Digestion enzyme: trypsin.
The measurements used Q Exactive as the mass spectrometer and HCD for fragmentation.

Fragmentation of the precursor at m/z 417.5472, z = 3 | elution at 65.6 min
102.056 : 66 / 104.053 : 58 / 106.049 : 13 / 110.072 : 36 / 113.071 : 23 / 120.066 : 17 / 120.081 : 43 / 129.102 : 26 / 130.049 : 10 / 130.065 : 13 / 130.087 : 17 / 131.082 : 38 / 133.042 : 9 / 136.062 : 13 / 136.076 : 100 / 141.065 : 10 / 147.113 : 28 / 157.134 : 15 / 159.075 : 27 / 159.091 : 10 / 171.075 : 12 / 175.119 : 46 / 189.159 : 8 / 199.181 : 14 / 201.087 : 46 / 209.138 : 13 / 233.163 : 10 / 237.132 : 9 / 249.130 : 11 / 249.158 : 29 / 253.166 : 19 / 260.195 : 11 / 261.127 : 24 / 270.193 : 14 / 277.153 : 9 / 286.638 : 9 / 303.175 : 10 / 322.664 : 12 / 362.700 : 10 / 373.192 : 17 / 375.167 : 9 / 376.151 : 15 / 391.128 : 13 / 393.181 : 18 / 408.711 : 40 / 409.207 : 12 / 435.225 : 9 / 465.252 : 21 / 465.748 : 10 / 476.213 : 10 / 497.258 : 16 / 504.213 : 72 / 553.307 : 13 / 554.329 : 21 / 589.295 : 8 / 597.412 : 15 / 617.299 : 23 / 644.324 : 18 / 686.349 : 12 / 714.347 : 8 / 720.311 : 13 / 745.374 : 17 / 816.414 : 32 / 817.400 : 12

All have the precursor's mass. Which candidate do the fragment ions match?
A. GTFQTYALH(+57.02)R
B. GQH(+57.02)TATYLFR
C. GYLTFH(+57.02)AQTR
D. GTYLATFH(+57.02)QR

Answer D: GTYLATFH(+57.02)QR.

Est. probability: 0.90
Fragment assignments: Imm-Y = 136.08 | y1 = 175.12 | Imm-F = 120.08 | y6^2 = 408.71 | a2 = 131.08 | Imm-H = 110.07 | y6 = 816.41 | b2 = 159.08 | y7^2 = 465.25 | y4 = 644.32 | y5^2 = 373.19 | y5 = 745.37 | y3 = 497.26 | y4^2 = 322.66 | y3^2 = 249.13 | y2 = 303.18 | b2-H2O = 141.07 | b4 = 435.23 | b6-H2O = 589.30